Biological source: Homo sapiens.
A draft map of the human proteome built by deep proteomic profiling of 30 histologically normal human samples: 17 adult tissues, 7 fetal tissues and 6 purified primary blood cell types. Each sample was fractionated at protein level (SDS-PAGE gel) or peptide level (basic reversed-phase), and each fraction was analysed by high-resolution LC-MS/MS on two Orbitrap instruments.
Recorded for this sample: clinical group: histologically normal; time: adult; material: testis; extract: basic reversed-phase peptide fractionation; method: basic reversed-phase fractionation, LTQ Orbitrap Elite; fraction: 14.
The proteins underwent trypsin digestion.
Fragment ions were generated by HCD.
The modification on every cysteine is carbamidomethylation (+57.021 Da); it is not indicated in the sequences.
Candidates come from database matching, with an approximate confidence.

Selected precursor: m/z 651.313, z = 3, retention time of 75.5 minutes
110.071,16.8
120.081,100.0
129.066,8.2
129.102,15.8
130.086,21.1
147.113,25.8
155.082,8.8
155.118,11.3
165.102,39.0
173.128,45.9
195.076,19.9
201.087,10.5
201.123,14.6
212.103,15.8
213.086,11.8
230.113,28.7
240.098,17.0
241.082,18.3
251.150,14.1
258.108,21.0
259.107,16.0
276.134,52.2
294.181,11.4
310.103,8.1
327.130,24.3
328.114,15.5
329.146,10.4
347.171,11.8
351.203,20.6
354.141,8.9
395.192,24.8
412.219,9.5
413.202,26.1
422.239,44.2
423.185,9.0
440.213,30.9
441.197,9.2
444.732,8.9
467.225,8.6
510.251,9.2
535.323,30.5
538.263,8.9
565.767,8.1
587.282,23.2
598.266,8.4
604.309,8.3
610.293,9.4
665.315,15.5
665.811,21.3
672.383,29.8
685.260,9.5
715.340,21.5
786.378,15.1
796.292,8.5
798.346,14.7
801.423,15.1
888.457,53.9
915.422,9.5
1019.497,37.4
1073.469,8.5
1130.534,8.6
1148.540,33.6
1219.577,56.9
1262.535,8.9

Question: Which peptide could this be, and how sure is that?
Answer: QESIFQAEMSEHLAGFK - 0.99

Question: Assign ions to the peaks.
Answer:
* 110.071 = immonium H
* 120.081 = immonium F
* 129.066 = int. AG
* 129.102 = y_1-H2O
* 130.086 = y_1-NH3
* 147.113 = y_1
* 173.128 = int. SI-CO
* 201.087 = int. AE
* 201.123 = int. SI
* 230.113 = a_2
* 240.098 = b_2-H2O
* 241.082 = b_2-NH3
* 251.150 = int. HL
* 258.108 = b_2
* 276.134 = int. FQ
* 294.181 = y_2
* 327.130 = b_3-H2O
* 328.114 = b_3-NH3
* 329.146 = int. QAE
* 347.171 = int. FQA
* 351.203 = y_3
* 354.141 = int. SEH
* 422.239 = y_4
* 440.213 = b_4-H2O
* 441.197 = b_4-NH3
* 444.732 = y_8++
* 467.225 = int. SEHL
* 510.251 = y_9++
* 535.323 = y_5
* 565.767 = y_10-H2O++
* 587.282 = b_5-H2O
* 610.293 = y_11++
* 665.315 = y_12-H2O++
* 665.811 = y_12-NH3++
* 672.383 = y_6
* 715.340 = b_6-H2O
* 786.378 = b_7-H2O
* 801.423 = y_7
* 888.457 = y_8
* 915.422 = b_8-H2O
* 1019.497 = y_9
* 1130.534 = y_10-H2O
* 1148.540 = y_10
* 1219.577 = y_11
* 1262.535 = b_11-H2O

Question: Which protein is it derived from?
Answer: OTU domain-containing protein 6A (OTUD6A, Q7L8S5), residues 109 to 125.

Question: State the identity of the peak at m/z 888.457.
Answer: The m/z 888.457 peak is y_8, meaning the last 8 residues (SEHLAGFK), charge 1+.

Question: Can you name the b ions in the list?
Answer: b2.

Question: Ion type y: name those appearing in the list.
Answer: y1, y2, y3, y4, y5, y6, y7, y8, y9, y10 and y11.